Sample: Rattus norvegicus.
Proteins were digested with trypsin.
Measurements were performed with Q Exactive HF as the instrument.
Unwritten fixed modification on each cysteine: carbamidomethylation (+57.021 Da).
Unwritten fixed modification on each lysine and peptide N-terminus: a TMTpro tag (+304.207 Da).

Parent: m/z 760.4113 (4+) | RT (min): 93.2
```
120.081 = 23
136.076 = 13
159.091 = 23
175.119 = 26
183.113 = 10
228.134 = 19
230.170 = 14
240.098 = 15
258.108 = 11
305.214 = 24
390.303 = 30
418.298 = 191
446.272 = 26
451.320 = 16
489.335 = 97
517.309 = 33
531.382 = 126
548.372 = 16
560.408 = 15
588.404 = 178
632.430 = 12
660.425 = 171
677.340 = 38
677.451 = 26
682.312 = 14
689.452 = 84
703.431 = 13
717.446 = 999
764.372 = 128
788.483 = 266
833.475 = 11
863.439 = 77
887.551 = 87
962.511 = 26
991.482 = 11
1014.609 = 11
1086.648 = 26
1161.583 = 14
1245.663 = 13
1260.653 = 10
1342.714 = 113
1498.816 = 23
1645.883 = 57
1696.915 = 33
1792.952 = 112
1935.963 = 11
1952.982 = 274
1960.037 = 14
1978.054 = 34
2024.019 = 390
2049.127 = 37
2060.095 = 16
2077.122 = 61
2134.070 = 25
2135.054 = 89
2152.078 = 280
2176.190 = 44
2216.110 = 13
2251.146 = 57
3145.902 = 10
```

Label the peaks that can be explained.
175.119 → y1 +R
446.272 → y4 +GIT
517.309 → y5 +A
677.340 → y6 +C
764.372 → y7 +S
863.439 → y8 +V
962.511 → y9 +V
1245.663 → y12 +PSV
1342.714 → y13 +P
1498.816 → y14 +R
1645.883 → y15 +F
1792.952 → y16 +F
1952.982 → y17 +C
2024.019 → y18 +A
2152.078 → y19 +Q
2251.146 → y20 +V
418.298 → b1 +L
531.382 → b2 +L
660.425 → b3 +E
788.483 → b4 +Q
887.551 → b5 +V
1086.648 → b7 +QA
1696.915 → b11
1978.054 → b14 +PPS
2077.122 → b15 +V
2176.190 → b16 +V
1935.963 → y17-NH3
2134.070 → y19-H2O
2135.054 → y19-NH3
1960.037 → b14-H2O
2060.095 → b15-NH3
390.303 → a1
632.430 → a3
2049.127 → a15
228.134 → QV internal
240.098 → EQ-H2O internal
258.108 → EQ internal
120.081 → Imm-F
305.214 → tag ion

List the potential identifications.
LLEQVQACFFRPPSVVVSCAGITR, 0.99